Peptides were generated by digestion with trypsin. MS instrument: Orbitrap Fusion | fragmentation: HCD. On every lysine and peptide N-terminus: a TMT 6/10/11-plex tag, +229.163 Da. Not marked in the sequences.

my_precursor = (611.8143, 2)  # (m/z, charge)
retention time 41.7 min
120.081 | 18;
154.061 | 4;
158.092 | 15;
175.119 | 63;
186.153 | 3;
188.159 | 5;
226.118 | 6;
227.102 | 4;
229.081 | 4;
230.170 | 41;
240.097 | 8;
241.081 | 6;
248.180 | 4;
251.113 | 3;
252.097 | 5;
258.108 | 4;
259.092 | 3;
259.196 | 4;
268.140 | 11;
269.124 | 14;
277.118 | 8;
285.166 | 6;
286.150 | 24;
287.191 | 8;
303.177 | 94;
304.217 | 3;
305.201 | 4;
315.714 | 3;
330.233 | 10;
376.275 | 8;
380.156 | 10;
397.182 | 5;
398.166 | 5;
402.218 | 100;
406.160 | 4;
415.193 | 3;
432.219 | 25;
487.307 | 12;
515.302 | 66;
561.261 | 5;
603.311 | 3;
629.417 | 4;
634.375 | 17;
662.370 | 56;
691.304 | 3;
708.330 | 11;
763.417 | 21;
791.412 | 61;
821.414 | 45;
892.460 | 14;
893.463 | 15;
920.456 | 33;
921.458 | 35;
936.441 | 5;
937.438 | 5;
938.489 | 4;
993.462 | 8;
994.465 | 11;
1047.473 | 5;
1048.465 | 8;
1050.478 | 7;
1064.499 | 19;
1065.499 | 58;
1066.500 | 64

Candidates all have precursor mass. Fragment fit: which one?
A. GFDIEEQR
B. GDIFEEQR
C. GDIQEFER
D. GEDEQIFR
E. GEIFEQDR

The answer is B. Compare the matched b and y ions: 9 for A, 13 for B, 7 for C, 3 for D and 3 for E.

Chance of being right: 99%
Assignments:
ion	m/z
b2	402.218
y2	303.177
b3	515.302
y1	175.119
b5	791.412
b4	662.370
y6	821.414
intact tag	230.170
b6 M+1	921.458
b6	920.456
y3	432.219
y2-NH3	286.150
a5	763.417
immonium F	120.081
a4	634.375
y1-NH3	158.092
a6 M+1	893.463
a6	892.460
a3	487.307
y5	708.330
internal-EQ-H2O	240.097
b1	287.191
internal-FE	277.118
internal-EE-H2O	241.081
y2-H2O	285.166
y4	561.261
y7 M+1	937.438
y7	936.441
internal-EQ	258.108
a1	259.196
internal-FEE	406.160
y3-NH3	415.193
internal-EE	259.092
y5-NH3	691.304